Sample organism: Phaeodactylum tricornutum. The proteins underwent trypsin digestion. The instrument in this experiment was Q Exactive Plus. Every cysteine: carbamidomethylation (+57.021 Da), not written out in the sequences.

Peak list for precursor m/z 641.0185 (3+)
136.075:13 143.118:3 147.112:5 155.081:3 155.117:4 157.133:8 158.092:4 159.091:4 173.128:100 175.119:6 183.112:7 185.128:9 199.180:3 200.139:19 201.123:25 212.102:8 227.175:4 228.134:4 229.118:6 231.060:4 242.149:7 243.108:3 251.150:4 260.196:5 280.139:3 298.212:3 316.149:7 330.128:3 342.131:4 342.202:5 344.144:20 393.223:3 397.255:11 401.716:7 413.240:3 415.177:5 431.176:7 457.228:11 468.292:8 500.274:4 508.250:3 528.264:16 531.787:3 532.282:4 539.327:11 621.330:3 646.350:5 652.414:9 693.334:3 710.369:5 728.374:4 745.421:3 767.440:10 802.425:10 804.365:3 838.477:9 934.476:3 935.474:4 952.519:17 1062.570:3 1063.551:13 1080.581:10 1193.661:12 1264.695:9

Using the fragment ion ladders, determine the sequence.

The precursor at m/z 641.0185 with charge 3+ has a neutral mass of 1920.034 Da.

From a start of water plus a proton (19.018), the y ions read from the C-terminal end:
y1 147.112: +128.094 = K
y2 260.196: +113.084 = L/I
y3 397.255: +137.059 = H
y4 468.292: +71.037 = A
y5 539.327: +71.035 = A
y6 652.414: +113.087 = L/I
y7 767.440: +115.026 = D
y8 838.477: +71.037 = A
y9 952.519: +114.042 = N
y10 1080.581: +128.062 = Q
y11 1193.661: +113.080 = L/I
y12 1264.695: +71.034 = A
Beyond the last y ion, up to the whole peptide (MH+): 656.35 = residues not identified by this step

In the b series, reading runs from the N-terminus and begins at a proton (1.007):
b2 201.123: +200.116 = a mass that would fit L/I + S, or T + V
b3 316.149: +115.026 = D
b4 431.176: +115.027 = D
b ion 728.374: +297.198 = residues not identified by this step

Across the two ladders, b 431.176 to the complement of y 1264.695: 226.18 = possibly L/I + L/I

Together the steps give (200.116 Da)DD(226.18 Da)ALQNADLAAHLK, with each open stretch written as its mass. L = Leu or Ile.

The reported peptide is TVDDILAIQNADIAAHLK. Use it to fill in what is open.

200.116: TV, 200.116 by calculation
226.18: IL, 226.168 by calculation
Peptide mass: 1920.032 Da (calculated).

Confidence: very high
Peaks accounted for: a2 (173.128) | b2 (201.123) | internal-DDI (344.144) | y9 (952.519) | y10-NH3 (1063.551) | y11 (1193.661) | y3 (397.255) | y5 (539.327) | internal-DDIL (457.228) | y10 (1080.581) | y7 (767.440) | y12 (1264.695) | internal-LA (185.128) | y6 (652.414) | y8 (838.477) | internal-LA-CO (157.133) | y4 (468.292) | b2-H2O (183.112) | internal-IQ (242.149) | b3 (316.149) | b4 (431.176) | internal-DI (229.118) | y2 (260.196) | b7-H2O (710.369) | internal-DIL (342.202) | y1 (147.112) | internal-HL (251.150) | internal-DD (231.060) | b7 (728.374) | internal-IL (227.175) | y10-NH3^2+ (532.282) | internal-ILA (298.212) | internal-VDD (330.128) | internal-IAAH (393.223) | internal-IL-CO (199.180) | internal-QN (243.108) | y10-H2O^2+ (531.787) | internal-AAH (280.139) | y10-H2O (1062.570) | internal-DILA (413.240)